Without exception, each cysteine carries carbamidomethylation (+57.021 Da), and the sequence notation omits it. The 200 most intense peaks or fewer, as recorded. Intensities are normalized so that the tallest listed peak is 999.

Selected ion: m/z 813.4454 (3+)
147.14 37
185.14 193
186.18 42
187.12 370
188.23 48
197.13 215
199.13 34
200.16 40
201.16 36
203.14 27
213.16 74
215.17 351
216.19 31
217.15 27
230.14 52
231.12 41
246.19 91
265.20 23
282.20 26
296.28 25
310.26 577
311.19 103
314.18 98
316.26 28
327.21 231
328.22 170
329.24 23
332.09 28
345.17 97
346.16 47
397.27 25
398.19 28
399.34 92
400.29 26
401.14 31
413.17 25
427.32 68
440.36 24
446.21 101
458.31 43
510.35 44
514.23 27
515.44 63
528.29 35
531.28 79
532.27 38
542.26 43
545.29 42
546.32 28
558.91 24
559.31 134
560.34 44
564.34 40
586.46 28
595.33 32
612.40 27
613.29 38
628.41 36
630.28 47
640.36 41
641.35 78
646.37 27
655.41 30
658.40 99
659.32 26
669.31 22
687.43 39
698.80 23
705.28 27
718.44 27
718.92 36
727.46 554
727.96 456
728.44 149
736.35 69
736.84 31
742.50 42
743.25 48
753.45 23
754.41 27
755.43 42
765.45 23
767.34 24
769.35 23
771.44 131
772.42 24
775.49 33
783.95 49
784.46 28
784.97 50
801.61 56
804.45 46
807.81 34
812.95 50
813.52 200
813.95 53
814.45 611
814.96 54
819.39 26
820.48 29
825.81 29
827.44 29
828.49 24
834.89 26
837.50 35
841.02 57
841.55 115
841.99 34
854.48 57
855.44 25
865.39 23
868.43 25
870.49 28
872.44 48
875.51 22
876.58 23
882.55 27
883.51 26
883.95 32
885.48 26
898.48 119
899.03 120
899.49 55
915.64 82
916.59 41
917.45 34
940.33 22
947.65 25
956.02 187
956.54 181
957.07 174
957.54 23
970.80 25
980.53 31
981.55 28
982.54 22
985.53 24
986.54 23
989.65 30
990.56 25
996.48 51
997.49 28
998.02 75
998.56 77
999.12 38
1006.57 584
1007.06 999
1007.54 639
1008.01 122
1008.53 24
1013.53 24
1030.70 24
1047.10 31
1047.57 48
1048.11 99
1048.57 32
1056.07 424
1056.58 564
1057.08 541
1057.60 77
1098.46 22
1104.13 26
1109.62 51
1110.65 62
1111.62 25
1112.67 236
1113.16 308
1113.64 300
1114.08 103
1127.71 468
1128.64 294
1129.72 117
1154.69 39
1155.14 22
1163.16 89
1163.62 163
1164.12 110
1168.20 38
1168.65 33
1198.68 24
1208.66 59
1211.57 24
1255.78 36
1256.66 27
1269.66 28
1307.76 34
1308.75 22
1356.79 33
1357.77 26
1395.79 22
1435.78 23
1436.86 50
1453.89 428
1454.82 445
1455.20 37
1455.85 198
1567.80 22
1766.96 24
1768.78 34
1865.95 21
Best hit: ITIVTDDNIPTKPDNNTAGLVVK
Estimated confidence: confident, 99%
Modified residues: none; Formula: C106H180N28O37; Matched intensity: 35%; Cleavages seen: 19 of 22; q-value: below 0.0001; Protein match: Homoserine kinase (thrB, A9A532); Location: 43-65; Protein's organism: Nitrosopumilus maritimus
Marked peaks: 147.14 -> y1, 187.12 -> a2, 197.13 -> b2-H2O, 215.17 -> b2, 246.19 -> y2, 310.26 -> b3-H2O, 327.21 -> y3-H2O, 345.17 -> y3, 399.34 -> a4, 427.32 -> b4, 515.44 -> y5, 586.46 -> y6, 687.43 -> y7, 727.46 -> y14++, 801.61 -> y8, 872.44 -> b8, 898.48 -> y17++ or y9-NH3, 915.64 -> y9, 916.59 -> y9 isotope, 956.02 -> y18++, 985.53 -> b9, 1006.57 -> y19++, 1030.70 -> y10, 1056.07 -> y20++, 1112.67 -> y21++, 1127.71 -> y11, 1128.64 -> y11 isotope, 1163.16 -> y22++, 1255.78 -> y12, 1256.66 -> y12 isotope, 1356.79 -> y13, 1357.77 -> y13 isotope, 1453.89 -> y14, 1454.82 -> y14 isotope

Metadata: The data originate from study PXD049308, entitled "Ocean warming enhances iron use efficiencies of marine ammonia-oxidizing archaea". Material from Nitrosopumilus maritimus SCM1 was analysed. Recorded for this sample: strain: SCM1; material: whole cells; medium: trace metal clean medium with 1 mM ammonia. Proteins were cut into peptides with trypsin. Analysis was carried out on Orbitrap Fusion. Fragment m/z values are accurate only to about 0.5.